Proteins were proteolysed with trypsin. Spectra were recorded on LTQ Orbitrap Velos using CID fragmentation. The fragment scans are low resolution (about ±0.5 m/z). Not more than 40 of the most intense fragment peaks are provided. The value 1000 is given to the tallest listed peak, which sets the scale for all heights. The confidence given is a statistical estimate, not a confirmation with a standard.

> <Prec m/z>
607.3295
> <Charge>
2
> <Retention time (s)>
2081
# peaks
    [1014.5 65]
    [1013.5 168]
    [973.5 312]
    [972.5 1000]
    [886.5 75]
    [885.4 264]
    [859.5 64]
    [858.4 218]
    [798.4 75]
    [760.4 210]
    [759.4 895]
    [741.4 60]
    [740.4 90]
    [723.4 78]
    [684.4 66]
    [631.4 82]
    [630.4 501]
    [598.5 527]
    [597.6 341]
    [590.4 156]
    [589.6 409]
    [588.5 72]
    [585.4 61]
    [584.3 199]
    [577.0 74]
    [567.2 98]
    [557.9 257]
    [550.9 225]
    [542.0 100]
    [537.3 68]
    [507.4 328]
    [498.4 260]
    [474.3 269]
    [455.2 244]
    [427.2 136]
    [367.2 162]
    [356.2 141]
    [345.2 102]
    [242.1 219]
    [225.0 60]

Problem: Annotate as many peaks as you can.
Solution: {"b2-NH3": 225.0, "b2": 242.1, "y3": 345.2, "b3": 356.2, "a4": 427.2, "b4": 455.2, "y4": 474.3, "y10-H2O++": 542.0, "y10++": 550.9, "b5-NH3": 567.2, "b5": 584.3, "b5 iso1": 585.4, "p-H2O++": 598.5, "y6": 630.4, "y6 iso1": 631.4, "b7-NH3": 723.4, "b7": 740.4, "y7": 759.4, "y7 iso1": 760.4, "y8": 858.4, "y8 iso1": 859.5, "y9": 972.5, "y9 iso1": 973.5}

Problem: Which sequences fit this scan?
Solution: {"IQNVEGVEVAR": "99%"}

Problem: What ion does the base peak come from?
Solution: The peak at m/z 972.5 belongs to y9, i.e. the last 9 residues (NVEGVEVAR), charge 1+.

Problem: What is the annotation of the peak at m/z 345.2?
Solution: m/z 345.2 corresponds to y3, i.e. the last 3 residues (VAR), charge 1+.

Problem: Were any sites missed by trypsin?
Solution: There are none.